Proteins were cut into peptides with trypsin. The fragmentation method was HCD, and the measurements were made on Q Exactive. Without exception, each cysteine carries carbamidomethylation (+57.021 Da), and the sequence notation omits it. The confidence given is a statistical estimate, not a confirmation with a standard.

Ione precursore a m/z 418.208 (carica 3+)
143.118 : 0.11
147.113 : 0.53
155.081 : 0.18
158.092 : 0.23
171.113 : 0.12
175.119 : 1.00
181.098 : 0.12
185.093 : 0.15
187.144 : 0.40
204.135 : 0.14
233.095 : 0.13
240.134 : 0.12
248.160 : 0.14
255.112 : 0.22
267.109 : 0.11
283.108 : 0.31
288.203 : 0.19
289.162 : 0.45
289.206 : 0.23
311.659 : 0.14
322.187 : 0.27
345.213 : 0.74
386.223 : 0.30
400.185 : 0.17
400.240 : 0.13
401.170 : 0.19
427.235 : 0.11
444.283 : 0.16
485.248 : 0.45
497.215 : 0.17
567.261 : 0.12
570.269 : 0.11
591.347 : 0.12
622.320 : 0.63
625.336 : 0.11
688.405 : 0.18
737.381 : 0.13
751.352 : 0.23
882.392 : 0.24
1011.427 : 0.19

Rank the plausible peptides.
LKEMEHYFR (prob. 99%)

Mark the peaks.
mz,ion
158.09,y1-17
175.12,y1
311.66,y4(2+)
322.19,y2
485.25,y3
497.22,y7-18(2+)
570.27,y8(2+)
751.35,y5
882.39,y6
1011.43,y7
Further peaks fit a co-eluting peptide: M[Oxidation]PFVPTK [z=2] - y1 147.11, y2 248.16, y3 345.21, y4 444.28, y5 591.35, y6 688.41